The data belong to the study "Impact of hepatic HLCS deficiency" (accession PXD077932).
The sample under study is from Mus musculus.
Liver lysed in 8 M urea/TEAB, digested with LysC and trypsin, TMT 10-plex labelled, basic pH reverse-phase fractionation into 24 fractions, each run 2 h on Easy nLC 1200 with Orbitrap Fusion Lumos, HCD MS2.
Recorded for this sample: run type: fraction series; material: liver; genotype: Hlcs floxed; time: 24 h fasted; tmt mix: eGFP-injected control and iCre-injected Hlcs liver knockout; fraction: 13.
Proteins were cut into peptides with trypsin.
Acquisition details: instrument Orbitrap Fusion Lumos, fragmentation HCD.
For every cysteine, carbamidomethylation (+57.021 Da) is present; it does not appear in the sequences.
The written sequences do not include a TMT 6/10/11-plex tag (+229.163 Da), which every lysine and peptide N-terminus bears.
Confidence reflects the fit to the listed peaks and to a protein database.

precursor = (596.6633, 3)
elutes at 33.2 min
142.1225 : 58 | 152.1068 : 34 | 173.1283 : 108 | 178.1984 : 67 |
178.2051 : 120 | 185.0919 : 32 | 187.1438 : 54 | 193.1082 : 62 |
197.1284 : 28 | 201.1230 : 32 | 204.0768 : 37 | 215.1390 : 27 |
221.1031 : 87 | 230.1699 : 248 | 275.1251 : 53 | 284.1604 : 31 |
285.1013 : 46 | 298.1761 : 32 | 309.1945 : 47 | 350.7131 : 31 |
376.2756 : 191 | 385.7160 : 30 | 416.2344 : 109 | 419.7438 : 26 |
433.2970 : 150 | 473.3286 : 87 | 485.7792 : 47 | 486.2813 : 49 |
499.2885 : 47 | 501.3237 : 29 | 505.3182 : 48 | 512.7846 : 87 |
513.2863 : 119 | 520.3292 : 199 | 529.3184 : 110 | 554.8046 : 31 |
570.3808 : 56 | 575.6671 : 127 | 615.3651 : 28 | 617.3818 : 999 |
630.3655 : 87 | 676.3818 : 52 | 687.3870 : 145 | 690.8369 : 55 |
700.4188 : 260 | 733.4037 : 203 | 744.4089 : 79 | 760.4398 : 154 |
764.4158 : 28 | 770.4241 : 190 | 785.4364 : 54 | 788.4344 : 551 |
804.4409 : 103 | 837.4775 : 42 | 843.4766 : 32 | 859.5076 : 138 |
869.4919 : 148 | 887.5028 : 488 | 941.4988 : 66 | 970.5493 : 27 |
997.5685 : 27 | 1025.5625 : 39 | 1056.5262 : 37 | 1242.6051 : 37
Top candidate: GEITGTVHM[Oxidation]PSGK
Assignment confidence: almost certain
Chemical formula: C71[13C]8H132N18[15N]2O24S; From protein: Filamin-B (Flnb, Q80X90); Protein positions: 1758-1770; Species: Mus musculus; Order taken from the database: G1-E2
Peak labels: 173.1283 -> internal TV-CO, 185.0919 -> internal PS, 187.1438 -> internal IT-CO, 197.1284 -> internal IT-H2O, 201.1230 -> internal TV, 215.1390 -> internal IT, 230.1699 -> whole tag, 285.1013 -> internal HM[Oxidation], 309.1945 -> y4²⁺, 376.2756 -> y1, 416.2344 -> b2, 433.2970 -> y2, 501.3237 -> a3, 512.7846 -> b8²⁺, 520.3292 -> y3, 529.3184 -> b3, 617.3818 -> y4, 630.3655 -> b4, 687.3870 -> b5, 700.4188 -> y5-CH4SO, 760.4398 -> a6, 764.4158 -> y5, 770.4241 -> b6-H2O, 788.4344 -> b6, 837.4775 -> y6-CH4SO, 859.5076 -> a7, 869.4919 -> b7-H2O, 887.5028 -> b7